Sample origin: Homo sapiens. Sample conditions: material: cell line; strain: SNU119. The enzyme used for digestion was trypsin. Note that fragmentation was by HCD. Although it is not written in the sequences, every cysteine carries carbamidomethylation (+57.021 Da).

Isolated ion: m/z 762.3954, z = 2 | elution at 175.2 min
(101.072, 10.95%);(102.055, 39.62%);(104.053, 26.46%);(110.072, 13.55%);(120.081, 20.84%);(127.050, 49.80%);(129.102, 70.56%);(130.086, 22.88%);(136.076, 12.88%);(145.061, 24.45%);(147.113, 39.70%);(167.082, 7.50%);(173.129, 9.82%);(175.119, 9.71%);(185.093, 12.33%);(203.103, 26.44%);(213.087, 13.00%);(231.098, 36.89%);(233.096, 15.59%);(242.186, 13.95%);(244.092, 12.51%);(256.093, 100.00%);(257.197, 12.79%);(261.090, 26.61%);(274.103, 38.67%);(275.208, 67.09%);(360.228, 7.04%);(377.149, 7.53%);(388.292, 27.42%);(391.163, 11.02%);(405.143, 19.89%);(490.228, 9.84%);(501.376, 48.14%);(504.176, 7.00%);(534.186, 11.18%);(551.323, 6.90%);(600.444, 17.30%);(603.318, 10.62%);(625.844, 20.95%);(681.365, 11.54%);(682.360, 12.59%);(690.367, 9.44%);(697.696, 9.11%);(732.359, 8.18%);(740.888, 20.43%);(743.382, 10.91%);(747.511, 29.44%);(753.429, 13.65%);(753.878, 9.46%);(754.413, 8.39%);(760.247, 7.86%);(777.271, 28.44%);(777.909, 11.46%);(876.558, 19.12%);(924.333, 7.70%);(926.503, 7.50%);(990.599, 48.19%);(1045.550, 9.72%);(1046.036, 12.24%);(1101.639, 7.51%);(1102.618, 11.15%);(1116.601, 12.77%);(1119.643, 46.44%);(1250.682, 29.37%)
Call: [Carbamyl]-TEMENEFVLIKK (0.99)
Modifications: carbamylation on the N-terminus
Chemical formula: C67H110N16O22S
Calculated mass: 1522.7701 Da
Precursor mass error: +4.0 ppm
Explained intensity: 74%
Organism: Homo sapiens
Order not shown by the fragments: none
Assignments: 102.055 is immonium E | 104.053 is immonium M | 120.081 is immonium F | 129.102 is y1-H2O | 130.086 is y1-NH3 | 145.061 is b1 | 147.113 is y1 | 233.096 is internal EM-CO | 242.186 is internal IK | 244.092 is internal EN | 256.093 is b2-H2O | 257.197 is y2-H2O | 261.090 is internal EM | 274.103 is b2 | 275.208 is y2 | 360.228 is internal FVL | 377.149 is a3 | 388.292 is y3 | 391.163 is internal NEF | 405.143 is b3 | 490.228 is internal NEFV | 501.376 is y4 | 504.176 is internal EMEN | 534.186 is b4 | 551.323 is y9-H2O(2+) | 600.444 is y5 | 625.844 is y10(2+) | 681.365 is y11-H2O(2+) | 690.367 is y11(2+) | 747.511 is y6 | 753.878 is prec-NH3(2+) | 760.247 is b6-NH3 | 777.271 is b6 | 876.558 is y7 | 924.333 is b7 | 990.599 is y8 | 1101.639 is y9-H2O | 1102.618 is y9-NH3 | 1119.643 is y9 | 1250.682 is y10